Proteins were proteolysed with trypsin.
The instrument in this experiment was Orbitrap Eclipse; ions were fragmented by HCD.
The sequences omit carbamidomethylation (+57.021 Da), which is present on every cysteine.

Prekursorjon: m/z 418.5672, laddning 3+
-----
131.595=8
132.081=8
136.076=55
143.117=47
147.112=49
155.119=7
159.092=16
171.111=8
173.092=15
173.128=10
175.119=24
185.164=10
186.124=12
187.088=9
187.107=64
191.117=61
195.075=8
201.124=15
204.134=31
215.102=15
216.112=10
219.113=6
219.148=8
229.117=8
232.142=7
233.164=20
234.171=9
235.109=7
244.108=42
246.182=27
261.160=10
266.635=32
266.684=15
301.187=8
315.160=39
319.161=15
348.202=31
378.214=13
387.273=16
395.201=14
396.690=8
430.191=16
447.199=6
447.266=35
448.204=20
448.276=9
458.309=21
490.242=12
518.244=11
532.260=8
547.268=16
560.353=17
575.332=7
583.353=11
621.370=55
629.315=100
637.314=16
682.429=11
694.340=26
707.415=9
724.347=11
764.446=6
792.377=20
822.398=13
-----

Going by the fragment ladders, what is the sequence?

A precursor at m/z 418.5672 with charge 3+ means a neutral mass of 1252.680 Da.

From the C-terminus, the y series, with water plus one proton (19.018) as its origin:
y1 147.112: +128.094 = K
y2 204.134: +57.022 = G
y3 319.161: +115.027 = D
y4 448.204: +129.043 = E
y5 547.268: +99.064 = V
y6 694.340: +147.072 = F
MH+ minus the last y ion: 559.35 = residues left unassigned

Stepping through the b ions from the N-terminus, beginning from a proton (1.007):
b? 348.202: +347.195 = residues left unassigned
b? 447.266: +99.064 = V
b? 560.353: +113.087 = L/I
b? 707.415: +147.062 = F

Together the steps give [347.195]VLFVEDGK, with each open stretch written as its mass. Each L may be isoleucine.

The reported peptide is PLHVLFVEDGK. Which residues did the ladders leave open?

The gap of 347.195 is PLH, calculated 347.196.
The peptide's calculated mass is 1252.682 Da.

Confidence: confident, 99%
Identified fragments:
* 147.112 = y1
* 186.124 = y2-H2O
* 187.107 = y2-NH3
* 204.134 = y2
* 319.161 = y3
* 348.202 = b3
* 430.191 = y4-H2O
* 447.266 = b4
* 448.204 = y4
* 547.268 = y5
* 560.353 = b5
* 694.340 = y6
* 707.415 = b6